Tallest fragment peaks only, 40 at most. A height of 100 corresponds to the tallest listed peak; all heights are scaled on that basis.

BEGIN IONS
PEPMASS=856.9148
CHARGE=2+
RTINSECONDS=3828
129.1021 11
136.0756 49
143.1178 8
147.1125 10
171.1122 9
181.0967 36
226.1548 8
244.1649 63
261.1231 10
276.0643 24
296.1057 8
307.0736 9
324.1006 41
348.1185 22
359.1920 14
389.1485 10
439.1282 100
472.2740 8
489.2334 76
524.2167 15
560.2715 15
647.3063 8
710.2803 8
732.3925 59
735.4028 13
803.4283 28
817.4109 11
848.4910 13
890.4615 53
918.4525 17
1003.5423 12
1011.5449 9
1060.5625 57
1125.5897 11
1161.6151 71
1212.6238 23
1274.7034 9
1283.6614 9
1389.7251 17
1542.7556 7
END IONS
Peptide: YC[+57.0215]DITGLSAPYIDPK
Estimated probability: 99%
Modified residues: carbamidomethylation on C2; Elemental formula: C77H117N17O25S; Monoisotopic mass: 1711.8127 Da; Intensity explained: 76%; Cleavages seen: 12 of 14; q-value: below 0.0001; Neutral mass: 1711.815 Da; Order taken from the database: Y1-C2, P10-Y11
Peak annotations:
129.1021: y1-H2O
136.0756: immonium Y
147.1125: y1
226.1548: y2-H2O
244.1649: y2
261.1231: internal PY
276.0643: internal C[+57.0215]D
296.1057: a2
324.1006: b2
359.1920: y3
389.1485: internal C[+57.0215]DI
439.1282: b3
472.2740: y4
489.2334: internal PYID
710.2803: b6
732.3925: y6
803.4283: y7
890.4615: y8
1003.5423: y9
1060.5625: y10
1161.6151: y11
1274.7034: y12
1389.7251: y13
Likely interfering peptide: VAGDSASNYLFQEALK, charge 2, m/z 856.93; its peaks: b2 171.1122, y6 735.4028, y7 848.4910, y8 1011.5449, y9 1125.5897, y10 1212.6238, y11 1283.6614

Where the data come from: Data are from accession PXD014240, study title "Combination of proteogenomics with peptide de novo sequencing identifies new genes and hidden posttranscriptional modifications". Sample from Sordaria macrospora. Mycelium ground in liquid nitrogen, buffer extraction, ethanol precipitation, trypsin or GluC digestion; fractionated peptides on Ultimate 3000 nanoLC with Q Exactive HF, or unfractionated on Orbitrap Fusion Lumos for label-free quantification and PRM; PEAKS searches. Experimental condition: strain: R19027 (wild type); genotype: wild type; genome: PRJNA391581; material: mycelium; time: 7 days; medium: BMM liquid medium; method: trypsin digestion, pH 8. Digestion protease: trypsin.